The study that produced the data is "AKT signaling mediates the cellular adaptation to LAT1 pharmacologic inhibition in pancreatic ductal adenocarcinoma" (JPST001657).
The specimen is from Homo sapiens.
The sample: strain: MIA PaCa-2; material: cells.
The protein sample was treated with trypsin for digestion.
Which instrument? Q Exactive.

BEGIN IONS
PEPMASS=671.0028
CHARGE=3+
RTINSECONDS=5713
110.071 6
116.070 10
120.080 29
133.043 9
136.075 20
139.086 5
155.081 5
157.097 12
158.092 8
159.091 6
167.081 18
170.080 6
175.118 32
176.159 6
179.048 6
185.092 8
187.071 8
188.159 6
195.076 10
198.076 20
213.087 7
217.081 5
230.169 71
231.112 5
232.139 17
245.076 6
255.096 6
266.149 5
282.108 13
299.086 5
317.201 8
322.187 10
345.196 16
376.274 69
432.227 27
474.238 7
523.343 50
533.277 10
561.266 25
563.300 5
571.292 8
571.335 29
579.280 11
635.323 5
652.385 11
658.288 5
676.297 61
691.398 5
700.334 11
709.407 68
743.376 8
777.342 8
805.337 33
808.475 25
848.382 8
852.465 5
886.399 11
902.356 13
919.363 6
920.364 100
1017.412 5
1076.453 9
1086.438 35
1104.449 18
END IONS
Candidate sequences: {"(tmt)-SDEN(deam)EDPSVVGEFK(tmt)": 0.99}
Monoisotopic mass: 2009.9835 Da
Precursor mass error: +1.5 ppm
Matched intensity: 68%
Cleavages seen: 13 of 13
Protein match: Myoferlin (MYOF, Q9NZM1)
Protein positions: 1508-1521
Precursor neutral mass: 2009.987 Da
Order not fixed by the main ion series: none
Fragment ions: 120.08 is imm. F, 157.10 is internal-VG, 167.08 is internal-PS-H2O, 185.09 is internal-PS, 187.07 is internal-GE, 213.09 is internal-DP, 217.08 is internal-DE-CO, 230.17 is whole tag, 245.08 is internal-DE, 317.20 is b1, 376.27 is y1, 432.23 is b2, 523.34 is y2, 533.28 is a3, 561.27 is b3, 652.39 is y3, 658.29 is b4-H2O, 676.30 is b4, 691.40 is y4-H2O, 709.41 is y4, 777.34 is a5, 805.34 is b5, 808.48 is y5, 902.36 is b6-H2O, 920.36 is b6, 1017.41 is b7, 1076.45 is a8, 1086.44 is b8-H2O, 1104.45 is b8